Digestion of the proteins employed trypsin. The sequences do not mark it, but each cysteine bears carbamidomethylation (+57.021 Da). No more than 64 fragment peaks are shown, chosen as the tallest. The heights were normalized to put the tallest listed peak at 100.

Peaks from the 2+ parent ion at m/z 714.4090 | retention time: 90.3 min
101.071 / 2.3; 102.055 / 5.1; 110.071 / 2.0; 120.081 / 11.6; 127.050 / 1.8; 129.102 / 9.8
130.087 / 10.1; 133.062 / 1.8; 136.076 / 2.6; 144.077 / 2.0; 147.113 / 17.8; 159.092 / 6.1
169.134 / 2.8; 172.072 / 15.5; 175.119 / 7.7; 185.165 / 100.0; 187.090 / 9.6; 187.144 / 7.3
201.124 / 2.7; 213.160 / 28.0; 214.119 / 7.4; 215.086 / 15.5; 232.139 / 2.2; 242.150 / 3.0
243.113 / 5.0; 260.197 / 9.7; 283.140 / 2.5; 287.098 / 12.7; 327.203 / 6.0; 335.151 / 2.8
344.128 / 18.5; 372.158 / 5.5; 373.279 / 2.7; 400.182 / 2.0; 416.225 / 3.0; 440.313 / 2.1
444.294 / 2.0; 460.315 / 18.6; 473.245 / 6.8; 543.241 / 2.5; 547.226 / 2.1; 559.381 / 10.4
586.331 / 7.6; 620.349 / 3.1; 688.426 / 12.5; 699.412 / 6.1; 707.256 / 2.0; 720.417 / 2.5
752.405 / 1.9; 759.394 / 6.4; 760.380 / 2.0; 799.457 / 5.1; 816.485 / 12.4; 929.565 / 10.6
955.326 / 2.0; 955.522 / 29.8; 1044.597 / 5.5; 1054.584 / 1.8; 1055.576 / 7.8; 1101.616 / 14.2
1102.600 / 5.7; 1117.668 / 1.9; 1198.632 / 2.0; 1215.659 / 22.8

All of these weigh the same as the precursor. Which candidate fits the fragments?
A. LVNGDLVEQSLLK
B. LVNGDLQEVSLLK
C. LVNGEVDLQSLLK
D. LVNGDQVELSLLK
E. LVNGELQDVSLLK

LVNGDLQEVSLLK, choice B. Matching b and y ions: 11 for A, 13 for B, 10 for C, 10 for D and 10 for E.

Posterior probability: 99%
Peaks accounted for: 147.113 [y1], 260.197 [y2], 373.279 [y3], 460.315 [y4], 559.381 [y5], 688.426 [y6], 816.485 [y7], 929.565 [y8], 1044.597 [y9], 1101.616 [y10], 1215.659 [y11], 213.160 [b2], 327.203 [b3], 129.102 [y1-H2O], 130.087 [y1-NH3], 799.457 [y7-NH3], 1198.632 [y11-NH3], 185.165 [a2], 144.077 [NG-CO internal], 172.072 [NG internal], 201.124 [SL internal], 214.119 [VN internal], 242.150 [LQ internal], 287.098 [NGD internal], 400.182 [NGDL internal], 101.071 [Q immonium], 102.055 [E immonium]